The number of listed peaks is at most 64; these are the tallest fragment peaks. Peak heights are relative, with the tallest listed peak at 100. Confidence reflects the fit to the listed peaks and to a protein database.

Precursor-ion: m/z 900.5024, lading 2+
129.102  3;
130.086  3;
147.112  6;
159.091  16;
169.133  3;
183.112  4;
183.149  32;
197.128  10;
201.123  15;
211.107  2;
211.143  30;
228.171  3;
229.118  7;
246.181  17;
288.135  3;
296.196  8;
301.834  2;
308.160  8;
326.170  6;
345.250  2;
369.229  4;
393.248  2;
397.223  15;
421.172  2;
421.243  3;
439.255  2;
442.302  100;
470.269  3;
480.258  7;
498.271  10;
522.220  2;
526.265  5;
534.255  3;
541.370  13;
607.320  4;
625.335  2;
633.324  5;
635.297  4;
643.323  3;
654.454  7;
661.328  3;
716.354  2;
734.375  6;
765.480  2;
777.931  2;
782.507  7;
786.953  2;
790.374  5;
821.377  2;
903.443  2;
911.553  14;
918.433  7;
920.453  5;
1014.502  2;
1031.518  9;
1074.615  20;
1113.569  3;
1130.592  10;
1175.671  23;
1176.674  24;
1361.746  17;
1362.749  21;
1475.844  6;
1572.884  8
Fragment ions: y1-H2O at 129.102, y1-NH3 at 130.086, y1 at 147.112, immonium W at 159.091, internal VP-CO at 169.133, internal PL-CO at 183.149, internal VP at 197.128, a2 at 201.123, b2-H2O at 211.107, internal PL at 211.143, y2-H2O at 228.171, b2 at 229.118, y2 at 246.181, internal WT at 288.135, internal VPV at 296.196, b3-H2O at 308.160, b3 at 326.170, y3 at 345.250, internal PLW at 397.223, internal YEQ at 421.172, b4-H2O at 421.243, b4 at 439.255, y4 at 442.302, internal PLWT at 498.271, internal TYEQ at 522.220, internal YEQL at 534.255, y5 at 541.370, b5-H2O at 607.320, b5 at 625.335, y6 at 654.454, y7-NH3 at 765.480, y13-NH3(2+) at 777.931, y7 at 782.507, internal PLWTYE at 790.374, y8 at 911.553, y9 at 1074.615, y10 at 1175.671, y10 iso1 at 1176.674, y11 at 1361.746, y11 iso1 at 1362.749
Top candidate: EVPLWTYEQLVPVVK (0.99)
Mods: none
Molecular formula: C87H134N18O23
Calculated monoisotopic mass: 1798.9869 Da
Mass error: +1.8 ppm
Intensity explained: 82%
Bond coverage: 13 of 14
Source protein: Amidohydrolase 3 domain-containing protein (SMACR_01410, A0A8S8ZXU6)
Residues: 337-351
Taxon: Sordaria macrospora
Order not shown by the fragments: E1-V2

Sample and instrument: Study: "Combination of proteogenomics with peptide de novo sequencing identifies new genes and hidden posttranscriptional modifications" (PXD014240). organism=Sordaria macrospora. Sample conditions: strain: R19027 (wild type); genotype: wild type; genome: PRJNA391581; material: mycelium; time: 7 days; medium: BMM liquid medium; method: trypsin digestion, pH 8. Proteins were digested with trypsin.